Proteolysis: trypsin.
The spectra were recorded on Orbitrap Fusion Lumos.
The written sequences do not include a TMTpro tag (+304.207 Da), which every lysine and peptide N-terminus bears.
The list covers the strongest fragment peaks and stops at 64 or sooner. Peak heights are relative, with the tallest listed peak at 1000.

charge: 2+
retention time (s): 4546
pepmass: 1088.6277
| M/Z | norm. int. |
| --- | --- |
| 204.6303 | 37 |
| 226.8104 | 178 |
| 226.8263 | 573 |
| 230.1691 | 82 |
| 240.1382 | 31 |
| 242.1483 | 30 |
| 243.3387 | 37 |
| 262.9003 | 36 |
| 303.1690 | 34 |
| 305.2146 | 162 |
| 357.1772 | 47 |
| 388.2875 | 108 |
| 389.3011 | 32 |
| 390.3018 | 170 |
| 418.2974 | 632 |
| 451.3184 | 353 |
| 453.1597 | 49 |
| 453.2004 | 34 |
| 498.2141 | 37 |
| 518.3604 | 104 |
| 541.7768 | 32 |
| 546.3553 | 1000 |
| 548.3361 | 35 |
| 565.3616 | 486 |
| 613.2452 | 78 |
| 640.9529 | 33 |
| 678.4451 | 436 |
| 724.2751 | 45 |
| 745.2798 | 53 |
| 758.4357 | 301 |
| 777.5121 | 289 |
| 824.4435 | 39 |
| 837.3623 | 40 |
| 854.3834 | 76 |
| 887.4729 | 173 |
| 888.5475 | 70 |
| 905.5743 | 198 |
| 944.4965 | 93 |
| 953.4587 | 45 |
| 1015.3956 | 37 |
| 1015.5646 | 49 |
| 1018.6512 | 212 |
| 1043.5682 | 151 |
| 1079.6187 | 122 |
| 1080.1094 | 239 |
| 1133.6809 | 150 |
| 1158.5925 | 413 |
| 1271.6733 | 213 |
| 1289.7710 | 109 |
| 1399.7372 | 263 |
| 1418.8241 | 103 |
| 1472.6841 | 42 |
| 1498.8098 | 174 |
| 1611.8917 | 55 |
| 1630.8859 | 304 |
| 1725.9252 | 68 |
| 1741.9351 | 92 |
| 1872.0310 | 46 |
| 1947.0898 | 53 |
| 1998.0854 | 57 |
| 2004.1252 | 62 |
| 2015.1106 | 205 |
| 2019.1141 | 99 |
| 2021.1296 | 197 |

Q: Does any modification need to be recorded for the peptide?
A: The answer is no.

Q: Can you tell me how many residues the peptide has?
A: 14 amino acid residues.

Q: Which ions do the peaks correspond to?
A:
m/z 451.3184: y1
m/z 565.3616: y2
m/z 678.4451: y3
m/z 777.5121: y4
m/z 905.5743: y5
m/z 1018.6512: y6
m/z 1133.6809: y7
m/z 1289.7710: y9
m/z 1418.8241: y10
m/z 1630.8859: y12
m/z 418.2974: b1
m/z 546.3553: b2
m/z 758.4357: b4
m/z 887.4729: b5
m/z 944.4965: b6
m/z 1043.5682: b7
m/z 1158.5925: b8
m/z 1271.6733: b9
m/z 1399.7372: b10
m/z 1498.8098: b11
m/z 1611.8917: b12
m/z 1725.9252: b13
m/z 548.3361: y2-NH3
m/z 888.5475: y5-NH3
m/z 1741.9351: y13-NH3
m/z 390.3018: a1
m/z 518.3604: a2
m/z 1015.5646: a7
m/z 1079.6187: parent-H2O++
m/z 1080.1094: parent-NH3++
m/z 242.1483: int. IQ
m/z 357.1772: int. DIQ
m/z 498.2141: int. PDEGV
m/z 613.2452: int. PDEGVD
m/z 305.2146: tag ion

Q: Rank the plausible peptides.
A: LQPDEGVDIQVLNK
Reliability: 99%